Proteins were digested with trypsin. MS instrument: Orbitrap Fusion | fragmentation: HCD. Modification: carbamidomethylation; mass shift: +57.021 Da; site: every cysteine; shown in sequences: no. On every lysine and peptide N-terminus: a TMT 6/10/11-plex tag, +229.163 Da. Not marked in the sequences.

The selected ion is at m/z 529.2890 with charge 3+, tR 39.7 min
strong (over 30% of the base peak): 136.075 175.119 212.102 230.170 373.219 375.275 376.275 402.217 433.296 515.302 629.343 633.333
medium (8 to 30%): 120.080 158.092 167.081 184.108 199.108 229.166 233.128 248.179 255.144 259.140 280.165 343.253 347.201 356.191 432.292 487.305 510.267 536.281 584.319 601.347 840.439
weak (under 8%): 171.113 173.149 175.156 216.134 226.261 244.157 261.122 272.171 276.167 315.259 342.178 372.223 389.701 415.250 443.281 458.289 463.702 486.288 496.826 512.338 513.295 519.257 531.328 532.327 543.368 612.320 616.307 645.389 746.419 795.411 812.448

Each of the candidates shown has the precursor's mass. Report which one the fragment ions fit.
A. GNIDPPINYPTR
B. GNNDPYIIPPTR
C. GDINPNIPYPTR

Candidate C, GDINPNIPYPTR. Matches (b and y ions) = 5 for A, 3 for B and 10 for C.

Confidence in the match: 99%
Ions assigned:
- 136.075: Imm-Y
- 158.092: y1-NH3
- 171.113: int(PT-CO)
- 175.119: y1
- 184.108: int(NP-CO)
- 199.108: int(PT)
- 212.102: int(NP)
- 230.170: intact tag
- 233.128: int(PY-CO)
- 259.140: y2-NH3
- 261.122: int(PY)
- 276.167: y2
- 356.191: y3-NH3
- 373.219: y3
- 402.217: b2
- 487.305: a3
- 515.302: b3
- 519.257: y4-NH3
- 536.281: y4
- 601.347: a4
- 612.320: b4-NH3
- 616.307: y5-NH3
- 629.343: b4
- 633.333: y5
- 746.419: y6
- 812.448: a6
- 840.439: b6